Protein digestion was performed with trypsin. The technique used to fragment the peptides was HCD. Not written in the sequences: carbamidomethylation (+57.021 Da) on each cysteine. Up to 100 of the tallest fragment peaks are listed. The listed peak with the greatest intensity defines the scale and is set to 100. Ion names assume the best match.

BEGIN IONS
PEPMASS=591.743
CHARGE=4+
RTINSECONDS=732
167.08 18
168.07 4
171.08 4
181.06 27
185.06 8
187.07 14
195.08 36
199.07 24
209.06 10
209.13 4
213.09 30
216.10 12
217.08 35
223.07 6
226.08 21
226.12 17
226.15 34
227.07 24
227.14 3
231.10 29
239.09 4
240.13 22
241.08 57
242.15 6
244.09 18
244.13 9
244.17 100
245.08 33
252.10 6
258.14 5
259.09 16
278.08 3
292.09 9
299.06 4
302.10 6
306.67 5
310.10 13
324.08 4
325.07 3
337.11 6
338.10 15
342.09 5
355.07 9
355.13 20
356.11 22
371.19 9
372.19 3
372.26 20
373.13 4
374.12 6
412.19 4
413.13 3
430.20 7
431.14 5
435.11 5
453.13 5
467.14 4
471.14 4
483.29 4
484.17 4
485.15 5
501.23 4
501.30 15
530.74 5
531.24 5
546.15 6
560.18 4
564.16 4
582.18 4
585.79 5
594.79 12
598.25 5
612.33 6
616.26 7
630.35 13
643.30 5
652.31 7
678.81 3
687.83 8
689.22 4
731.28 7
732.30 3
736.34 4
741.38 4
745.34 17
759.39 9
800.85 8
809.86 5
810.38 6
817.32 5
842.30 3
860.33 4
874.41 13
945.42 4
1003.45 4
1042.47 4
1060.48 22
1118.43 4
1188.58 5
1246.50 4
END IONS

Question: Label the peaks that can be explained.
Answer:
- y2+, 244.17
- b2-H2O+, 241.08
- internal ED-CO, 217.08
- y2-H2O+, 226.15
- internal ED, 245.08
- a2+, 231.10
- internal ED-H2O, 227.07
- y9+, 1060.48
- b3-NH3+, 356.11
- internal EK-H2O, 240.13
- internal EN-H2O, 226.08
- y3+, 372.26
- b3-H2O+, 355.13
- internal EN, 244.09
- y13++, 745.34
- b2+, 259.09
- y4+, 501.30
- internal DA, 187.07
- y7+, 874.41
- y5+, 630.35
- internal EN-CO, 216.10
- y10++, 594.79
- internal DK, 244.13
- y6-H2O++, 371.19
- y6+, 759.39
- y14-H2O++, 800.85
- y12++, 687.83
- y11++, 652.31
- internal DADK, 430.20
- internal EDE, 374.12
- internal DAD, 302.10
- y4-H2O++, 242.15
- y5-H2O+, 612.33
- y14++, 809.86
- y10-H2O++, 585.79
- y5-H2O++, 306.67
- y9++ isotope, 531.24
- internal EDAD, 431.14
- y9++, 530.74
- y11-H2O++, 643.30
- b4-NH3+, 485.15
- internal EK, 258.14
- y10+, 1188.58
- b4-H2O+, 484.17
- y4-H2O+, 483.29
- y6-H2O+, 741.38
- y13-H2O++, 736.34
- b3+, 373.13
- y9-H2O+, 1042.47
- y8+, 1003.45
- y12-H2O++, 678.81
- y2-NH3+, 227.14

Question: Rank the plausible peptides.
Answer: EENEDEEDADKGEDEEEKPK
ID confidence: confident
Alternative assignments: -

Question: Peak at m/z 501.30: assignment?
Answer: m/z 501.30 is y4+: the last 4 residues (EKPK), charge 1+.

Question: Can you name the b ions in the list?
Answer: b2 and b3.

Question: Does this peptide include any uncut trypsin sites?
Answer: 1 left uncut: after K11.

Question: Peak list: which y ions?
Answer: y2, y3, y4, y5, y6, y7, y8, y9, y10, y11, y12, y13 and y14.